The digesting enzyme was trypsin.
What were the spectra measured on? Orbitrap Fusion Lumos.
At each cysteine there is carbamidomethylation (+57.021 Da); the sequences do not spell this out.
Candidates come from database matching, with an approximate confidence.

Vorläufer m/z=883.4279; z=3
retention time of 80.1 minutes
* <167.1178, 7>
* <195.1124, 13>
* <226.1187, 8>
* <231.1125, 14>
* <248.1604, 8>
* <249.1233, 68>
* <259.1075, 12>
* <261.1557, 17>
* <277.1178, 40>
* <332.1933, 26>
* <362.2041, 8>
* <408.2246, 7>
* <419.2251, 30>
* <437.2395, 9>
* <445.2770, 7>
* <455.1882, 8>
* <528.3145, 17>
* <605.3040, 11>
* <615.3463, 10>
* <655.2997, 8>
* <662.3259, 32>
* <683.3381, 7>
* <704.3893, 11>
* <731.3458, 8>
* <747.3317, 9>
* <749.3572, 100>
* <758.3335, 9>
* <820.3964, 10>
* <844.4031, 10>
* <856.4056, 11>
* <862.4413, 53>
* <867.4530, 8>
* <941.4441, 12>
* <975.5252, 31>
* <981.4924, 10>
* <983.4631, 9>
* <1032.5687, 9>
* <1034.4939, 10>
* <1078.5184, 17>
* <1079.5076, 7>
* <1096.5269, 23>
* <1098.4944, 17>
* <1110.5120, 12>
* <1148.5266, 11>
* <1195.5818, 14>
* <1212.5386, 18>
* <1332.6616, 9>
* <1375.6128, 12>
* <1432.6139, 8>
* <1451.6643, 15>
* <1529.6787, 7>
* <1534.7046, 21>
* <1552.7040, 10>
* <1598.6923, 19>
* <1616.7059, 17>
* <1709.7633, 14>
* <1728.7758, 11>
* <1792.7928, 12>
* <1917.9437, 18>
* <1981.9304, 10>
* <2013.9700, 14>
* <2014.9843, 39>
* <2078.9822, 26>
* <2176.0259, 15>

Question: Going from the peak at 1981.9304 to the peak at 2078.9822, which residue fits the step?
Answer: Taking the difference yields 97.0518, in agreement with proline (P), residue mass 97.0528.

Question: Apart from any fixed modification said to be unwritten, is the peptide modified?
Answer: Yes, report oxidation on M11.

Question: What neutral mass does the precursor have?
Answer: 2647.262 Da, i.e. (m/z − 1.00728) × 3.

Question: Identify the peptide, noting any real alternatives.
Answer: {"EFVPPPPIEYM[Oxidation]HVDNYGTTIANK": "confident, 99%"}

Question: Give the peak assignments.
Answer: y2 at 261.16 | y3 at 332.19 | y4 at 445.28 | y7 at 704.39 | y8 at 867.45 | y9 at 981.49 | y10 at 1096.53 | y11 at 1195.58 | y12 at 1332.66 | y17 at 1981.93 | y18 at 2078.98 | y19 at 2176.03 | b2 at 277.12 | y5-H2O at 528.31 | y10-H2O at 1078.52 | y10-NH3 at 1079.51 | y13-H2O++ at 731.35 | y17-CH4SO at 1917.94 | y18-CH4SO at 2014.98 | b2-H2O at 259.11 | a2 at 249.12 | internal-PPIE at 437.24 | internal-PPIEYM[Oxidation] at 747.33

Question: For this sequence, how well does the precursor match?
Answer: The m/z calculates to 883.4282, so the error is -0.4 ppm.

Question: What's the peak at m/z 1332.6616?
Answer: The peak at m/z 1332.6616 comes from y12, that is, the last 12 residues (HVDNYGTTIANK), charge 1+.

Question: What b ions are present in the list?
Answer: b2.

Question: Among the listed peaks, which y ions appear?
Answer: y2, y3, y4, y7, y8, y9, y10, y11, y12, y17, y18 and y19.